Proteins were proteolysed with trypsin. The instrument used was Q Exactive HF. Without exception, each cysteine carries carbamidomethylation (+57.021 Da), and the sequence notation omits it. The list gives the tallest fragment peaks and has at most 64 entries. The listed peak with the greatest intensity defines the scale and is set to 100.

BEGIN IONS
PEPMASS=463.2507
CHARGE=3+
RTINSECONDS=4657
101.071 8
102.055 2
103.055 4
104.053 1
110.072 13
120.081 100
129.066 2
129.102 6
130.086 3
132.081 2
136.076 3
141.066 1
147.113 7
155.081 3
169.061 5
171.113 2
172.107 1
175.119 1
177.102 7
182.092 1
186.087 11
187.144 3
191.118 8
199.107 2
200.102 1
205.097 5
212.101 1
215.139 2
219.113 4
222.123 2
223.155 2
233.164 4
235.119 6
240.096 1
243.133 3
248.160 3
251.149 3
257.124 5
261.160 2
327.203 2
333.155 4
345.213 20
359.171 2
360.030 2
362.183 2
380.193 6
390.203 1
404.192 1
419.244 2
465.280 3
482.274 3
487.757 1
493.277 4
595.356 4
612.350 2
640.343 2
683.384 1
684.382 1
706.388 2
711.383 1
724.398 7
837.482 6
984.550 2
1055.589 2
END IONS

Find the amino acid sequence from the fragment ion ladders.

The precursor at m/z 463.2507 with charge 3+ has a neutral mass of 1386.730 Da.

y series, read from the C-terminus, starting from water plus a proton (19.018):
y1 147.113: +128.095 = K
y2 248.160: +101.047 = T
y3 345.213: +97.053 = P
y4 482.274: +137.061 = H
y5 595.356: +113.082 = L/I
y6 724.398: +129.042 = E
y7 837.482: +113.084 = L/I
y8 984.550: +147.068 = F
y9 1055.589: +71.039 = A
Going from the last y ion to the whole peptide (MH+): 332.15 = residues left unassigned

The b-ion series, read from the N-terminus, with a start of 1.007 (one proton):
b2 205.097: +204.090 = a gap that could be F + G
b3 333.155: +128.058 = Q
b4 404.192: +71.037 = A

These steps get as far as (204.090 Da)QAFLELHPTK, leaving the gaps open. L is written for L/I.

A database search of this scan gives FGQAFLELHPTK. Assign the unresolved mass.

- FG: calculated 204.090, observed 204.090
Peptide mass: 1386.730 Da (calculated).

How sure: 0.99
Fragment matches: 101.071 = immonium Q, 102.055 = immonium E, 110.072 = immonium H, 120.081 = immonium F, 129.102 = y1-H2O, 130.086 = y1-NH3, 147.113 = y1, 171.113 = PT-CO internal, 172.107 = QA-CO internal, 177.102 = a2, 186.087 = GQ internal, 191.118 = AF-CO internal, 199.107 = PT internal, 200.102 = QA internal, 205.097 = b2, 215.139 = LE-CO internal, 219.113 = AF internal, 223.155 = LH-CO internal, 233.164 = FL-CO internal, 235.119 = HP internal, 243.133 = LE internal, 248.160 = y2, 251.149 = LH internal, 257.124 = GQA internal, 261.160 = FL internal, 327.203 = y3-H2O, 333.155 = b3, 345.213 = y3, 362.183 = ELH-H2O internal, 380.193 = ELH internal, 390.203 = FLE internal, 404.192 = b4, 419.244 = y7 2+, 482.274 = y4, 493.277 = LELH internal, 595.356 = y5, 706.388 = y6-H2O, 724.398 = y6, 837.482 = y7, 984.550 = y8, 1055.589 = y9